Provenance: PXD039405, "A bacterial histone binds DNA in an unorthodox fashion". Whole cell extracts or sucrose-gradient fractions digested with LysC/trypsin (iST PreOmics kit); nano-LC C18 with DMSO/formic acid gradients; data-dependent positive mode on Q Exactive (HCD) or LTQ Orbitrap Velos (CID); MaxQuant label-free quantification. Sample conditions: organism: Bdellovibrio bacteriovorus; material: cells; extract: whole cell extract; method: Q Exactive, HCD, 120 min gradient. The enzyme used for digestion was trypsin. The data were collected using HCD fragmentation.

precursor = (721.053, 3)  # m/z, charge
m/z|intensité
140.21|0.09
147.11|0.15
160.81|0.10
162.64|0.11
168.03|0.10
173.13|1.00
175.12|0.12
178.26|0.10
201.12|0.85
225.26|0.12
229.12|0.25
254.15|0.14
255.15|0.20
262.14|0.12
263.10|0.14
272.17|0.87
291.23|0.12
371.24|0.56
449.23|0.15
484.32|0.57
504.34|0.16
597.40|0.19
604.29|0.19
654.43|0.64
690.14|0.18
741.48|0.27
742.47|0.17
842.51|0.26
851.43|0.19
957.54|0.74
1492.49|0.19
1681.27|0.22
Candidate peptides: {"SIAFDLDDTLLDTSGLLVPR": "secure"}
Modifications: none; Share of listed intensity explained: 73%; Backbone bonds with an ion: 10 of 19; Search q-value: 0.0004; Observed mass: 2160.137 Da; Stretches of unproven order: S1-I2, A3-L11
Fragment matches: 175.12 [y1], 272.17 [y2], 371.24 [y3], 484.32 [y4], 597.40 [y5], 654.43 [y6], 741.48 [y7], 842.51 [y8], 957.54 [y9], 201.12 [b2], 255.15 [y2-NH3], 254.15 [b3-H2O], 173.13 [a2], 229.12 [int(DL)], 263.10 [int(FD)]